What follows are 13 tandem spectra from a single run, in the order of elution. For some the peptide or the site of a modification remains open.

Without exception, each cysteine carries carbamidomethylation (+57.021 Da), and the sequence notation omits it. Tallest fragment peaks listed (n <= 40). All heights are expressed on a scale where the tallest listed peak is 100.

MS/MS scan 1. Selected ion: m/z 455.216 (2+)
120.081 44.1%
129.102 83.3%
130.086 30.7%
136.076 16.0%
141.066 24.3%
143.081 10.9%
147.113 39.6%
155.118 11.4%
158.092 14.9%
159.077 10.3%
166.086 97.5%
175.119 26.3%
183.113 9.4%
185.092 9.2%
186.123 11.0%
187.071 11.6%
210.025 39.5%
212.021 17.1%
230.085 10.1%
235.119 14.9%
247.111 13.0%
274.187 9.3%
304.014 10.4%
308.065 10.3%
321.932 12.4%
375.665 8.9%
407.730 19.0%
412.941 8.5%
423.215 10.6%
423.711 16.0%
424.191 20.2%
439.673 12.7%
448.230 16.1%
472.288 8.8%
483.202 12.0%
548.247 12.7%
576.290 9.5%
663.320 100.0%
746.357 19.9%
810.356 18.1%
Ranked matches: {"VM(ox)SQWSR": 0.99}
Explained intensity: 27%
Fragment ions: 175.119 = y1 +R, 448.230 = y3 +WS, 576.290 = y4 +Q, 663.320 = y5 +S, 810.356 = y6 +M(ox), 247.111 = b2 +VM(ox), 158.092 = y1-NH3, 746.357 = y6-CH4SO, 183.113 = b2-CH4SO, 423.215 = precursor-CH4SO(2+)

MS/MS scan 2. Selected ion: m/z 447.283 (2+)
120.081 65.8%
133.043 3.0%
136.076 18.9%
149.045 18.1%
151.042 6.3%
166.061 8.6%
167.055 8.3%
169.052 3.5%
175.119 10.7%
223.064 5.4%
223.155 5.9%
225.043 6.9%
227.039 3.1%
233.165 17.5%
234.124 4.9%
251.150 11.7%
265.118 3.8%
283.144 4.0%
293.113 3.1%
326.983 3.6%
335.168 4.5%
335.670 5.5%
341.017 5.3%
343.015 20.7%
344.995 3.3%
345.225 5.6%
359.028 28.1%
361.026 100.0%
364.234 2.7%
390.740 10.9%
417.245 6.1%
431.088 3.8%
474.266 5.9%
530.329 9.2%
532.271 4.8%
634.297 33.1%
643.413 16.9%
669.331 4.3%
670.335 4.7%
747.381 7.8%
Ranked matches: {"IHLLLER": 0.80}
Fragment ions: 175.119 = y1 +R, 417.245 = y3 +LE, 530.329 = y4 +L, 643.413 = y5 +L, 390.740 = y6(2+) +H, 251.150 = b2 +IH, 364.234 = b3 +L, 223.155 = a2

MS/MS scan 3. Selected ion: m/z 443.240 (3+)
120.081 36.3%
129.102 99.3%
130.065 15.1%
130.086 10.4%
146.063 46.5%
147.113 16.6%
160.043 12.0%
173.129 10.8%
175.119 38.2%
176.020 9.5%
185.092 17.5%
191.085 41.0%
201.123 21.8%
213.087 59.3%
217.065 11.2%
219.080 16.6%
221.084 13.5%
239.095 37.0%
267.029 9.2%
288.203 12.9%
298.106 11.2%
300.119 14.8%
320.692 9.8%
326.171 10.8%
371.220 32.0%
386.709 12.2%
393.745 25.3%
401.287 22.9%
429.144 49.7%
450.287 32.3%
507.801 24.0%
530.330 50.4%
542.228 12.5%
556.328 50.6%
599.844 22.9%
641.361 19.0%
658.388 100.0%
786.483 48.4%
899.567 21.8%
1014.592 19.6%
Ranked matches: {"M(ox)S(-h2o)PDIKQELLR": 0.90}
Explained intensity: 59%
Fragment ions: 175.119 = y1 +R, 288.203 = y2 +L, 401.287 = y3 +L, 530.330 = y4 +E, 658.388 = y5 +Q, 786.483 = y6 +K, 393.745 = y6(2+), 899.567 = y7 +I, 450.287 = y7(2+), 1014.592 = y8 +D, 507.801 = y8(2+), 556.328 = y9(2+) +P, 371.220 = y9(3+), 217.065 = b2 +M(ox)S(-h2o), 429.144 = b4 +PD, 542.228 = b5 +I, 641.361 = y5-NH3, 320.692 = y5-H2O(2+), 185.092 = int PD-CO, 213.087 = int PD, 326.171 = int PDI

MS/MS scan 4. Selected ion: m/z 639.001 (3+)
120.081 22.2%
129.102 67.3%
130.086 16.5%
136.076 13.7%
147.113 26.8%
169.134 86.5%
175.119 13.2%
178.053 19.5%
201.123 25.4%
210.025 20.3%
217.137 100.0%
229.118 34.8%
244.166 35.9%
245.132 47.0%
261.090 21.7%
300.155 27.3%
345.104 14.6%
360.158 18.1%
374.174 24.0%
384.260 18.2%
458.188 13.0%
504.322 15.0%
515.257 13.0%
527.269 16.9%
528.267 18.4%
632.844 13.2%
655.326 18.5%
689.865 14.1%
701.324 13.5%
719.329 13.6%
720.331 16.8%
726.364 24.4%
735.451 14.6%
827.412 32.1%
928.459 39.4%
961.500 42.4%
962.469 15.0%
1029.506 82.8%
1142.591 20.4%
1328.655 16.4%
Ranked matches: {"IMEVIDAITTTAQSHQR via the M+1 peak": 0.80}
Fragment ions: 175.119 = y1 +R, 527.269 = y4 +SHQ, 655.326 = y5 +Q, 726.364 = y6 +A, 827.412 = y7 +T, 928.459 = y8 +T, 1029.506 = y9 +T, 515.257 = y9(2+), 1142.591 = y10 +I, 1328.655 = y12 +DA, 245.132 = b2 +IM, 374.174 = b3 +E, 217.137 = a2, 201.123 = int EV-CO, 229.118 = int EV, 261.090 = int ME, 300.155 = int IDA, 360.158 = int MEV

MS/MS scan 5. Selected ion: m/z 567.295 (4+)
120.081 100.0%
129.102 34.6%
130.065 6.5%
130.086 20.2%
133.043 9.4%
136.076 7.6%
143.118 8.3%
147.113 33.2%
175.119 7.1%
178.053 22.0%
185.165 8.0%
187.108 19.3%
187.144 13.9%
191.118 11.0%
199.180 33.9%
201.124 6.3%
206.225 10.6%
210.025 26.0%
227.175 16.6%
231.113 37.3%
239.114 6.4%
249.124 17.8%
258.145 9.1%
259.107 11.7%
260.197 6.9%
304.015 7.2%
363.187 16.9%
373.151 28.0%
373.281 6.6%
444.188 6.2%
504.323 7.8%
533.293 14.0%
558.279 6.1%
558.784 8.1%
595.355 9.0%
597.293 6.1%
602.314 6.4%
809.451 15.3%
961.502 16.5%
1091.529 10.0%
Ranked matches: {"IITHPN(-nh3)FNGNTLDNDIMLIK": 0.10, "IITHPNFN(-nh3)GNTLDNDIMLIK": 0.10, "IITHPNFNGN(-nh3)TLDNDIMLIK": 0.10}
Localization is not certain.
Fragment ions for the first candidate: 147.113 = y1 +K, 260.197 = y2 +I, 373.281 = y3 +L, 187.144 = y3(2+), 504.323 = y4 +M, 961.502 = y8, 227.175 = b2 +II, 1091.529 = b10, 129.102 = y1-H2O, 130.086 = y1-NH3, 199.180 = a2, 239.114 = int TH, 120.081 = immonium F

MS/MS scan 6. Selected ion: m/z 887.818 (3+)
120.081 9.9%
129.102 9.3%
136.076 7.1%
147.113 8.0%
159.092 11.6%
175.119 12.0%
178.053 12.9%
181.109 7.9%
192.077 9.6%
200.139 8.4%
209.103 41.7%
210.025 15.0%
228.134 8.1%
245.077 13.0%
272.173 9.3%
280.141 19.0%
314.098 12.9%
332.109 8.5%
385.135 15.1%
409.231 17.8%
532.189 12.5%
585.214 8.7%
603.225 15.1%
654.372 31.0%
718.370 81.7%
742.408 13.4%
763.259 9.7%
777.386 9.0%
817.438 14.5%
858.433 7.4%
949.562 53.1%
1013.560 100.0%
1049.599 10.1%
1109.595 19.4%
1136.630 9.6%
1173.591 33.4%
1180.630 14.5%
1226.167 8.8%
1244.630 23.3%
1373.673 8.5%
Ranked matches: {"AHAASVFLTLLHFDSPPIPHVPHR via the M+2 peak": 0.90}
Explained intensity: 20%
Fragment ions: 175.119 = y1 +R, 409.231 = y3 +PH, 742.408 = y6 +PHV, 1049.599 = y9 +PPI, 1136.630 = y10 +S, 1226.167 = y22(2+), 209.103 = b2 +AH, 280.141 = b3 +A, 181.109 = a2, 120.081 = immonium F

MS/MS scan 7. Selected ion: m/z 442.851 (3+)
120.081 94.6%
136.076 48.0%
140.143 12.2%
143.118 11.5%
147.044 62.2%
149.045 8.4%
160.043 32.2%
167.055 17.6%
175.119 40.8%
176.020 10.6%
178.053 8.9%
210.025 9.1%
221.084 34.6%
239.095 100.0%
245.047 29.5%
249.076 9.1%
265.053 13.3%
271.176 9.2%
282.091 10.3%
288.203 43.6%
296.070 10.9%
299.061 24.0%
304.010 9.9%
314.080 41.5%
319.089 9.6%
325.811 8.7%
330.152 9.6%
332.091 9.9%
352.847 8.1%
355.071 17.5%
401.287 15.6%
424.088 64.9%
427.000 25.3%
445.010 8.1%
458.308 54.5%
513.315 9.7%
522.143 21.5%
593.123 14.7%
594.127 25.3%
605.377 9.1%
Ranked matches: {"GGYFDEFGIIR, carrying an iron(III) ion in place of three protons (+52.911 Da) at an undetermined site": 0.90}
Fragment ions: 175.119 = y1 +R, 288.203 = y2 +I, 401.287 = y3 +I, 458.308 = y4 +G, 605.377 = y5 +F, 593.123 = b5, 271.176 = y2-NH3, 120.081 = immonium F, 136.076 = immonium Y

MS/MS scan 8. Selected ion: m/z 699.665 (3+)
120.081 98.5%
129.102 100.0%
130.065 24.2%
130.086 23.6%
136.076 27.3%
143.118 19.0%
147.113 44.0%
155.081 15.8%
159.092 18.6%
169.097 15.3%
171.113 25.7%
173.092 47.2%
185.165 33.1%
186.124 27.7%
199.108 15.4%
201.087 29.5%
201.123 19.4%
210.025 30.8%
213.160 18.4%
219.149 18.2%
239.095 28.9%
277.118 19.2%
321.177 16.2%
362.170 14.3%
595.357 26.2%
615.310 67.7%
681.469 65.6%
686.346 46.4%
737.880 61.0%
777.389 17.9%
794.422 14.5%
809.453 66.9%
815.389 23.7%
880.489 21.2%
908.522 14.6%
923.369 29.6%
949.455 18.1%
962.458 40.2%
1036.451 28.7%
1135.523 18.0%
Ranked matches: {"AEDNADTLALVFEAPNQEK with a sodium ion in place of a proton (+21.982 Da); the site is not settled": 0.40}
Fragment ions: 147.113 = y1 +K, 615.310 = y5, 686.346 = y6 +A, 815.389 = y7 +E, 962.458 = y8 +F, 201.087 = b2 +AE, 923.369 = b9, 1036.451 = b10 +L, 1135.523 = b11 +V, 129.102 = y1-H2O, 130.086 = y1-NH3, 173.092 = a2, 120.081 = immonium F

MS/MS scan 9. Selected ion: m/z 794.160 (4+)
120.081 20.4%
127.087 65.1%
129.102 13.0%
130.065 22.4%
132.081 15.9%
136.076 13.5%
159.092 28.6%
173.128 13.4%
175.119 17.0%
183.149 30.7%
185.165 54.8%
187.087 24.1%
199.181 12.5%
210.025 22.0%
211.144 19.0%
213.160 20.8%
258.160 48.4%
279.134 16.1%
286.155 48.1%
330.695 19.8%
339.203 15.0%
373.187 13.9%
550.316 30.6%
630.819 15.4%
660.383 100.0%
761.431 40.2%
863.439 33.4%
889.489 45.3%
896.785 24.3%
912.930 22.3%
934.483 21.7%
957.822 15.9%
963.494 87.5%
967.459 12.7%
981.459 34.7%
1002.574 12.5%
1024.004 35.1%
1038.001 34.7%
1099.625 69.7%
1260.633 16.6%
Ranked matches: {"VWSLTGQVAEDRFPESHLPIQTPGAFLR with a sodium ion in place of a proton (+21.982 Da); the site is not settled": 0.40}
Fragment ions: 175.119 = y1 +R, 660.383 = y6, 330.695 = y6(2+), 761.431 = y7 +T, 889.489 = y8 +Q, 1002.574 = y9 +I, 1099.625 = y10 +P, 550.316 = y10(2+), 896.785 = y24(3+), 934.483 = y25(3+) +L, 963.494 = y26(3+) +S, 286.155 = b2 +VW, 373.187 = b3 +S, 912.930 = b16(2+), 981.459 = b17(2+) +H, 1038.001 = b18(2+) +L, 258.160 = a2, 183.149 = int LP-CO, 211.144 = int LP, 339.203 = int PIQ, 120.081 = immonium F, 159.092 = immonium W

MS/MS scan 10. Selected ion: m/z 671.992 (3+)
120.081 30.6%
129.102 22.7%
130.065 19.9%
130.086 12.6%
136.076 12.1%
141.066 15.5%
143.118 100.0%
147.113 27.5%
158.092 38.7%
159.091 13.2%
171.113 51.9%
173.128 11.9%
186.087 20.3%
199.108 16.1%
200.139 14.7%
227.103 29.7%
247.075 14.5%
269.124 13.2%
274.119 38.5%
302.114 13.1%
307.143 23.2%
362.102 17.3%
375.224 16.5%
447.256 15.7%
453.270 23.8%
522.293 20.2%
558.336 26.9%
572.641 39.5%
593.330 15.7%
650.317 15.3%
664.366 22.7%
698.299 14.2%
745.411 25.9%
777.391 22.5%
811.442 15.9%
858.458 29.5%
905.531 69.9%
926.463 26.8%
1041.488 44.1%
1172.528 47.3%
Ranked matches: {"NATVNILEEMNLTELCK plus a sodium ion in place of a proton (+21.982 Da), site not determined": 0.40}
Fragment ions: 147.113 = y1 +K, 307.143 = y2 +C, 650.317 = y5 +TEL, 186.087 = b2 +NA, 129.102 = y1-H2O, 130.086 = y1-NH3, 269.124 = b3-H2O, 158.092 = a2

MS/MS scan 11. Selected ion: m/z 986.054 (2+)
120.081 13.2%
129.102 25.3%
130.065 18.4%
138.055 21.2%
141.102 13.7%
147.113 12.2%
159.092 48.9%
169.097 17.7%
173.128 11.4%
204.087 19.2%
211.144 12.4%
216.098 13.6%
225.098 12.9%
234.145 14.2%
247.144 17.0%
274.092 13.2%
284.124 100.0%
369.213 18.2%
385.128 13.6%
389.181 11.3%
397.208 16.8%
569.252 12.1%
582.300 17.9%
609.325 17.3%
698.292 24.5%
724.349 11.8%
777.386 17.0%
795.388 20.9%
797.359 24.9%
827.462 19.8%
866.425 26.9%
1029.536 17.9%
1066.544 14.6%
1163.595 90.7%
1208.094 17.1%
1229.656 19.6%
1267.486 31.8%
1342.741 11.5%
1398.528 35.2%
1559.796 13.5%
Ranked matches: {"VFAPTLLTVAVHFEEVAK": 0.90}
Explained intensity: 15%
Fragment ions: 147.113 = y1 +K, 1029.536 = y9, 1229.656 = y11 +TV, 1342.741 = y12 +L, 827.462 = y15(2+) +PTL, 247.144 = b2 +VF, 129.102 = y1-H2O, 120.081 = immonium F

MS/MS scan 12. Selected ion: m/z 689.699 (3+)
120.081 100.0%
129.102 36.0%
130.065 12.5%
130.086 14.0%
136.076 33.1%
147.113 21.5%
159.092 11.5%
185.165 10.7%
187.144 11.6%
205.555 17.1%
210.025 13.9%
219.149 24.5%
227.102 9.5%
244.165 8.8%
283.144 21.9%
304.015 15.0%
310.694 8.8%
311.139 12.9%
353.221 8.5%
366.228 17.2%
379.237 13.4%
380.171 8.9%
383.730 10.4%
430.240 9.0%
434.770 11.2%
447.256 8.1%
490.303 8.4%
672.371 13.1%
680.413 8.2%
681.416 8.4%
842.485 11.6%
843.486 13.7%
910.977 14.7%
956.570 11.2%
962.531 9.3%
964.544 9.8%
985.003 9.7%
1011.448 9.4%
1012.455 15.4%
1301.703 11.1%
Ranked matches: {"VFDEFKPLVEEPQNLIK, carrying a sodium ion in place of a proton (+21.982 Da) at an undetermined site": 0.40}
Fragment ions: 147.113 = y1 +K, 187.144 = y3(2+) +LI, 244.165 = y4(2+) +N, 910.977 = y15(2+), 129.102 = y1-H2O, 130.086 = y1-NH3, 219.149 = a2, 120.081 = immonium F

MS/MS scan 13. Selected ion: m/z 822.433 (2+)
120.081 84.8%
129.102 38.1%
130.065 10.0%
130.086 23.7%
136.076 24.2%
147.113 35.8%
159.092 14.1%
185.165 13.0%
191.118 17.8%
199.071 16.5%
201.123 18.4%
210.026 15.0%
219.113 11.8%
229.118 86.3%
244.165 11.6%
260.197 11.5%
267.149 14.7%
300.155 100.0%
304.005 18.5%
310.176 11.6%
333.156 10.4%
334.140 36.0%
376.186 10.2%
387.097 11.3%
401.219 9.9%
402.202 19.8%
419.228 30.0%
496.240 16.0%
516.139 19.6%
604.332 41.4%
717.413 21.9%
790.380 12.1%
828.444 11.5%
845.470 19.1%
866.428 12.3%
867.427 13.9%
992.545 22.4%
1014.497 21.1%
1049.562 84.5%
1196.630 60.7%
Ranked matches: {"LDAFFGFQLSQEIK via the M+1 peak": 0.99}
Explained intensity: 69%
Fragment ions: 147.113 = y1 +K, 260.197 = y2 +I, 604.332 = y5 +SQE, 717.413 = y6 +L, 845.470 = y7 +Q, 992.545 = y8 +F, 1049.562 = y9 +G, 1196.630 = y10 +F, 229.118 = b2 +LD, 300.155 = b3 +A, 129.102 = y1-H2O, 130.086 = y1-NH3, 828.444 = y7-NH3, 201.123 = a2, 191.118 = int AF-CO, 219.113 = int AF, 333.156 = int GFQ, 334.140 = int DAF, 120.081 = immonium F

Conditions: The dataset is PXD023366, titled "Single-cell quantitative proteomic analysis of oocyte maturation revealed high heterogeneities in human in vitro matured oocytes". The sample was obtained from Homo sapiens. The sample: material: oocyte (single cell); time: metaphase II; treatment: in vivo maturation. Proteins were subjected to digestion with trypsin. The spectra come from Q Exactive HF, and fragmentation was by HCD.